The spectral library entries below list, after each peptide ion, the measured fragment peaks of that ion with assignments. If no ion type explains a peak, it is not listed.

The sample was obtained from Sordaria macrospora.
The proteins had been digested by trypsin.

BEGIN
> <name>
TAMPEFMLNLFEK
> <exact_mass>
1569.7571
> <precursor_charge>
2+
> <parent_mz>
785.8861
1267.635 <1000> (y10)
1041.548 <750> (y8)
173.092 <654> (b2)
227.102 <553> (internal PE)
1170.587 <414> (y9)
894.479 <391> (y7)
634.323 <318> (y10^2)
145.097 <313> (a2)
199.108 <302> (internal PE-CO)
763.431 <280> (y6)
650.353 <248> (y5)
374.171 <242> (internal PEF)
120.081 <189> (imm. F)
423.222 <161> (y3)
129.102 <156> (y1-H2O)
147.113 <123> (y1)
536.311 <88> (y4)
258.144 <53> (y2-H2O)
1152.565 <49> (y9-H2O)
276.157 <40> (y2)
618.292 <37> (internal PEFML)
304.129 <36> (b3)
130.086 <34> (y1-NH3)
END
Reliability: 99%

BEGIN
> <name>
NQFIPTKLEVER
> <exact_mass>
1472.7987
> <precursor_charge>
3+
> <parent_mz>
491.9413
971.555 <1000> (y8)
645.356 <251> (y5)
120.081 <174> (imm. F)
532.274 <141> (y4)
773.451 <131> (y6)
874.499 <128> (y7)
233.165 <93> (internal FI-CO)
243.109 <91> (b2)
1084.636 <81> (y9)
226.082 <75> (b2-NH3)
403.230 <67> (y3)
175.119 <59> (y1)
387.230 <53> (y6^2)
199.108 <49> (internal PT)
953.536 <49> (y8-H2O)
390.178 <48> (b3)
171.113 <45> (internal PT-CO)
327.202 <44> (internal PTK)
437.754 <42> (y7^2)
261.158 <34> (internal FI)
440.288 <26> (internal IPTK)
230.150 <22> (internal TK)
373.151 <21> (b3-NH3)
1341.742 <15> (y11-H2O)
304.161 <14> (y2)
514.259 <13> (y4-H2O)
211.144 <12> (internal IP)
671.871 <12> (y11-NH3^2)
616.354 <11> (y10^2)
378.714 <11> (y6-NH3^2)
END
Reliability: 99%

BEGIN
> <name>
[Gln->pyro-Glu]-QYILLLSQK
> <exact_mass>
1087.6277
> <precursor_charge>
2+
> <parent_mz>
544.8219
86.097 <1000> (imm. L/I)
588.371 <362> (y5)
388.186 <344> (b3)
475.287 <305> (y4)
362.203 <292> (y3)
701.455 <238> (y6)
201.123 <164> (internal LS)
501.268 <120> (b4)
360.191 <107> (a3)
227.174 <97> (internal IL)
199.180 <88> (internal IL-CO)
147.113 <83> (y1)
247.107 <68> (a2)
457.276 <63> (y4-H2O)
129.102 <57> (y1-H2O)
258.145 <55> (y2-NH3)
275.171 <47> (y2)
216.098 <38> (internal SQ)
275.102 <33> (b2)
473.272 <23> (a4)
101.071 <23> (imm. Q)
257.159 <23> (y2-H2O)
345.179 <21> (y3-NH3)
130.086 <20> (y1-NH3)
136.075 <15> (imm. Y)
84.082 <14> (imm. K-NH3)
344.190 <12> (y3-H2O)
311.169 <12> (internal LSQ-H2O)
329.183 <10> (internal LSQ)
END
Reliability: 99%